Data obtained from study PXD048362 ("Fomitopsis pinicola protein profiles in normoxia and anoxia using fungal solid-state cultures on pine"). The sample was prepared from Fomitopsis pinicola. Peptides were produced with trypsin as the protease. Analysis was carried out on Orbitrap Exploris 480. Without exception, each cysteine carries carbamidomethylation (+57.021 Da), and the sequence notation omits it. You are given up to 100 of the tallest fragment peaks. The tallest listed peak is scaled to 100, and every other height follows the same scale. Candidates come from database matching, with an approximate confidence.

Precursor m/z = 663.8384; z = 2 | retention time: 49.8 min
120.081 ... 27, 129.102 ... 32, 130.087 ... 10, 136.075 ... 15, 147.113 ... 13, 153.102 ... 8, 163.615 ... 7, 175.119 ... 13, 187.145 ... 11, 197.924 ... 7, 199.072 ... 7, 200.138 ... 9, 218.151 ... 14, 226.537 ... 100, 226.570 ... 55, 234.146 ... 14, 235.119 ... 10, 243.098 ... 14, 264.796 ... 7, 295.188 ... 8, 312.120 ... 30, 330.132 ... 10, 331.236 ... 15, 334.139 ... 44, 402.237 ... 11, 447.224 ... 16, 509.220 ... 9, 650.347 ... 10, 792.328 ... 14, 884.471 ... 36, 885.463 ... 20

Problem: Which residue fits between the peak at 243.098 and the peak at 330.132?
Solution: The spacing comes out at 87.034. That corresponds to serine (S), residue mass 87.032.

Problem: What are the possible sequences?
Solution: [Acetyl]-AESIPHTFPASK
Match probability: 0.99

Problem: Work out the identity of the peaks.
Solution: 120.081: F immonium | 129.102: y1-H2O | 130.087: y1-NH3 | 147.113: y1 | 234.146: y2 | 243.098: b2 | 312.120: b3-H2O | 330.132: b3 | 402.237: y4 | 650.347: y6 | 884.471: y8

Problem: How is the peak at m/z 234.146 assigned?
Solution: For m/z 234.146, the assignment is y2: the last 2 residues (SK), charge 1+.